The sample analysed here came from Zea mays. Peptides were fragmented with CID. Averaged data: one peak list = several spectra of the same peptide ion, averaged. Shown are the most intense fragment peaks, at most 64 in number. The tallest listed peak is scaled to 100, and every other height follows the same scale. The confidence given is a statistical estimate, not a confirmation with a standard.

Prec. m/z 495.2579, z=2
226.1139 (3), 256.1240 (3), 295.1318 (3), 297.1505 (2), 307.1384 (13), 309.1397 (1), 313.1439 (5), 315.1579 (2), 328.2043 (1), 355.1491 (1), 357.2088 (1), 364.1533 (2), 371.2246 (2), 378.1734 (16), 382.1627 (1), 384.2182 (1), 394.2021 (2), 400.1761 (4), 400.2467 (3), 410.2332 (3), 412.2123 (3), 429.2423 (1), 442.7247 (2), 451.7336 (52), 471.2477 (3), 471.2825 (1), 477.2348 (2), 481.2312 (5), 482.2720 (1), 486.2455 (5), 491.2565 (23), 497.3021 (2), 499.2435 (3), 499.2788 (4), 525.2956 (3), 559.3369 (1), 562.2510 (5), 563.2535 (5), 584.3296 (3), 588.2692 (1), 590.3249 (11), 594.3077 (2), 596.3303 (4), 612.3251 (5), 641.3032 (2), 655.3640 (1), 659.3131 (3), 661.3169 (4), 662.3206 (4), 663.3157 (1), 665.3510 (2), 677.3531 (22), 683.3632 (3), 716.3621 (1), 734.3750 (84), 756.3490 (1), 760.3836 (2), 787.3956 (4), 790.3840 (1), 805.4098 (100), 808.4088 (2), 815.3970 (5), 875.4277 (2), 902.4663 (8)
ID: SPAGSVLAC(cam)K - secure, 99%
PTMs: carbamidomethylation on C9 | Share of listed intensity explained: 85% | Bonds covered: 8 of 9 | Residues the ladder does not order: C9-K10
What each peak is: [(226.1139, "int PAG"), (256.1240, "b3"), (295.1318, "b4-H2O"), (307.1384, "y2"), (313.1439, "b4"), (315.1579, "int AGSV"), (357.2088, "int GSVL"), (371.2246, "int SVLA"), (378.1734, "y3"), (382.1627, "b5-H2O"), (394.2021, "y8-H2O²⁺"), (400.1761, "b5"), (412.2123, "int PAGSV"), (442.7247, "y9-H2O²⁺"), (451.7336, "y9²⁺"), (471.2477, "a6"), (481.2312, "b6-H2O"), (486.2455, "p-H2O²⁺"), (491.2565, "y4"), (499.2435, "b6"), (525.2956, "int PAGSVL"), (584.3296, "a7"), (590.3249, "y5"), (612.3251, "b7"), (655.3640, "a8"), (665.3510, "b8-H2O"), (677.3531, "y6"), (683.3632, "b8"), (716.3621, "y7-H2O"), (734.3750, "y7"), (787.3956, "y8-H2O"), (805.4098, "y8"), (902.4663, "y9")]